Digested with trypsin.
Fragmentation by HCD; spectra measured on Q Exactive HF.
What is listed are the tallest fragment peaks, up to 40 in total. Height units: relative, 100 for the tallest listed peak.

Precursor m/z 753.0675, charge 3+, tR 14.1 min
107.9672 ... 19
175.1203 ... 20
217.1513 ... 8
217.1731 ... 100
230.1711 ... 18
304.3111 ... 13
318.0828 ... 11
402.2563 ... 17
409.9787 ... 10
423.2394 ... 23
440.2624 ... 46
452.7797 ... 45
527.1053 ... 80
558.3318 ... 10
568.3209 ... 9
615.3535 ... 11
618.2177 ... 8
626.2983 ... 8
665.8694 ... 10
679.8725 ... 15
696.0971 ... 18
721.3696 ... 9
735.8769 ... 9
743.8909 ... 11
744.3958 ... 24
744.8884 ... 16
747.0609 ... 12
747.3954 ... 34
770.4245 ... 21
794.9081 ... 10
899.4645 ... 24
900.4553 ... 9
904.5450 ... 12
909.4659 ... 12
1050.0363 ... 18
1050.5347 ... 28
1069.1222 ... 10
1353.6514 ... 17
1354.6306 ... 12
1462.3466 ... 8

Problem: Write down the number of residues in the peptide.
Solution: 16 residues in total.

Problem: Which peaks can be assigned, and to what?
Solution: 175.1203 is y1 | 230.1711 is whole tag | 402.2563 is b3(2+) | 423.2394 is y4-17 | 440.2624 is y4 | 452.7797 is b4(2+) | 558.3318 is b6(2+) | 568.3209 is y5 | 615.3535 is b7(2+) | 679.8725 is b8(2+) | 735.8769 is b9-17(2+) | 744.3958 is b9(2+) | 747.0609 is p-18(3+) | 747.3954 is p-17(3+) | 770.4245 is y7 | 794.9081 is b10(2+) | 899.4645 is y8 | 900.4553 is b12-18(2+) | 904.5450 is b4 | 909.4659 is b12(2+) | 1353.6514 is y12

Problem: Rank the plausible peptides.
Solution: (tmt)-SK(tmt)ETPNNEETTQPPAR (prob. 0.99)

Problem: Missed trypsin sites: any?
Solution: 1, namely after K2.

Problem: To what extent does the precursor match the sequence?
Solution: The mass error is +2.4 ppm, as the calculated m/z is 753.0657.

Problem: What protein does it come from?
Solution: A-kinase anchor protein 13 (Akap13, F1M3G7), residues 1143 to 1158.